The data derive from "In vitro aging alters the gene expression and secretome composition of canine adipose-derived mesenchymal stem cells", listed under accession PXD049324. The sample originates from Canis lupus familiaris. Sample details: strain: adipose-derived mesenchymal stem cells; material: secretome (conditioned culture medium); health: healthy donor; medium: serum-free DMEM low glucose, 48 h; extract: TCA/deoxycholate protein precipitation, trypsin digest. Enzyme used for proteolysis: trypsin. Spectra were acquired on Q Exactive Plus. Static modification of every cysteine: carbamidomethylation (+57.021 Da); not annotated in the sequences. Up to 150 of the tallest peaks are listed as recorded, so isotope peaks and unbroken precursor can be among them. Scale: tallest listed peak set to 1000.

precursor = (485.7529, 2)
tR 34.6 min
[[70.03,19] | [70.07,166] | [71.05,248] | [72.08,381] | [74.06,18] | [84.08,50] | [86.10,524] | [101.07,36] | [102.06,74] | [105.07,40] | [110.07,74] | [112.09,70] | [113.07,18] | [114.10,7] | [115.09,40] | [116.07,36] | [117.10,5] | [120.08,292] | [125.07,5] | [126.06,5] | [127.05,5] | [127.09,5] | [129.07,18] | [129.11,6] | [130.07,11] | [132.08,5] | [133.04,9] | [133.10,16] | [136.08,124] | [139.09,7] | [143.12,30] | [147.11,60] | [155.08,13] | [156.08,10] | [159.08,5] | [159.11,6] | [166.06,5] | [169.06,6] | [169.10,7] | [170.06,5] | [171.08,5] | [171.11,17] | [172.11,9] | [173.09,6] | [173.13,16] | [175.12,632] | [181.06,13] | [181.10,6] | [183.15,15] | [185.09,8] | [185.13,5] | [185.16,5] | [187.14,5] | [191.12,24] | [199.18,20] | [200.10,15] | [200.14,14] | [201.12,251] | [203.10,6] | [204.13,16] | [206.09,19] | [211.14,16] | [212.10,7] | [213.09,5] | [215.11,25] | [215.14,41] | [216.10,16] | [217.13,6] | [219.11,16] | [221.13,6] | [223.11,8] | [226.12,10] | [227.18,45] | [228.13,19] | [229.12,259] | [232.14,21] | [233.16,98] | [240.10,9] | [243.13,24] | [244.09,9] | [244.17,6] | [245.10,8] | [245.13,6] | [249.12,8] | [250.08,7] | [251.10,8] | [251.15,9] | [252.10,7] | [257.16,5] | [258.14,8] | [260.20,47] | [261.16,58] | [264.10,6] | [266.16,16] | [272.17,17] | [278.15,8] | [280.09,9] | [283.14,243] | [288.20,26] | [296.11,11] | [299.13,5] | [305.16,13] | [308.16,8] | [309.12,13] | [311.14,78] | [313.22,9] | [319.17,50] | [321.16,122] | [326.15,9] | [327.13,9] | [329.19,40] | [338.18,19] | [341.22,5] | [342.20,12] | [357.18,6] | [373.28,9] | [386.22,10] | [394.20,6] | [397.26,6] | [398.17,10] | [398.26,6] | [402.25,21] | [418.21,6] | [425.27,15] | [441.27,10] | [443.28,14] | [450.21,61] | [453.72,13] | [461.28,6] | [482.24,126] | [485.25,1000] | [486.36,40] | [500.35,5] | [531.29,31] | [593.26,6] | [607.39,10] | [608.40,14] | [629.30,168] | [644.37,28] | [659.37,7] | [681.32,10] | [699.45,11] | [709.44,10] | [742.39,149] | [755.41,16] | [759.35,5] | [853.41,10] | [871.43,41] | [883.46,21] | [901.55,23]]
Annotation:
y(1): 175.12
imm(L/I): 86.10
imm(V): 72.08
imm(F): 120.08
b(2): 229.12
a(2): 201.12
internal FY-CO: 283.14
y(5): 629.30
y(6): 742.39
y(4): 482.24
imm(Y): 136.08
internal IF-CO: 233.16
internal FY: 311.14
imm(E): 102.06
imm(R-NH3): 112.09
internal IF: 261.16
y(3): 319.17
internal EI-CO: 215.14
y(7): 871.43
y(2)-NH3: 215.11
internal EI: 243.13
y(2): 232.14
b(3): 342.20
y(7)-H2O: 853.41
internal FYS: 398.17
internal YS-CO: 223.11
internal YS: 251.10
imm(R): 129.11
Shortlist:
1) VEIFYSGR (0.99)
Modifications: none
Monoisotopic mass: 969.4920 Da
Precursor mass error: -0.8 ppm
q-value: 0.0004
Taxon: Canis lupus
Residues the ladder does not order: none